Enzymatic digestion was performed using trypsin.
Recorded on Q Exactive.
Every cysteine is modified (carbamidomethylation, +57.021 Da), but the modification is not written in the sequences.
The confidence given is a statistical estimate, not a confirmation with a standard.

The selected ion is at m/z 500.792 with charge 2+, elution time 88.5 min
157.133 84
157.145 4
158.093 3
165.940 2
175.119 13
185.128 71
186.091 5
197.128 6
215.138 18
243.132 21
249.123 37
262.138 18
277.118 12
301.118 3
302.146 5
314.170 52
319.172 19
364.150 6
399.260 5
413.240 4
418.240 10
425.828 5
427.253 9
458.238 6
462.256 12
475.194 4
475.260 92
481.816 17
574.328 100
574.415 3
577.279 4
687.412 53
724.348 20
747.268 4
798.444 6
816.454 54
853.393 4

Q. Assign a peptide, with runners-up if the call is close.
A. ALEIVGVGSR (prob. 99%)

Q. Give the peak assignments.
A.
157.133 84 a2+
157.145 4 none
158.093 3 y1-NH3+
165.940 2 none
175.119 13 y1+
185.128 71 b2+
186.091 5 none
197.128 6 none
215.138 18 int. LE-CO
243.132 21 int. LE
249.123 37 none
262.138 18 none
277.118 12 none
301.118 3 none
302.146 5 y3-NH3+
314.170 52 b3+
319.172 19 y3+
364.150 6 none
399.260 5 a4+
413.240 4 none
418.240 10 y4+
425.828 5 none
427.253 9 b4+
458.238 6 y5-NH3+
462.256 12 none
475.194 4 none
475.260 92 y5+
481.816 17 none
574.328 100 y6+
574.415 3 none
577.279 4 none
687.412 53 y7+
724.348 20 none
747.268 4 none
798.444 6 y8-H2O+
816.454 54 y8+
853.393 4 none

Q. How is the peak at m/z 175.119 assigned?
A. m/z 175.119 is y1+: the last residue (R), charge 1+.